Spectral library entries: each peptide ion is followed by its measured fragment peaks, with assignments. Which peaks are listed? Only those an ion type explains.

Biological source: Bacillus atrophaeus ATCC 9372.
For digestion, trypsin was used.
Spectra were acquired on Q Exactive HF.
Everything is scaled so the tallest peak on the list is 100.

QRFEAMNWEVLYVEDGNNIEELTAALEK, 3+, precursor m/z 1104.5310
389.238 46 y3
460.274 53 y4
531.312 43 y5
588.251 33 b9-NH3++
596.762 89 b9++
646.294 82 b10++
702.835 29 b11++
745.440 29 y7
763.352 30 b6
874.485 36 y8
877.392 45 b7
1003.529 100 y9
1063.480 41 b8
1116.604 35 y10
1192.520 92 b9
1230.638 41 y11
1291.588 88 b10
1401.705 45 y13
1402.718 56 y13 isotope
1404.670 92 b11
1516.732 68 y14
1645.789 62 y15
1744.829 60 y16
Estimated probability: 99%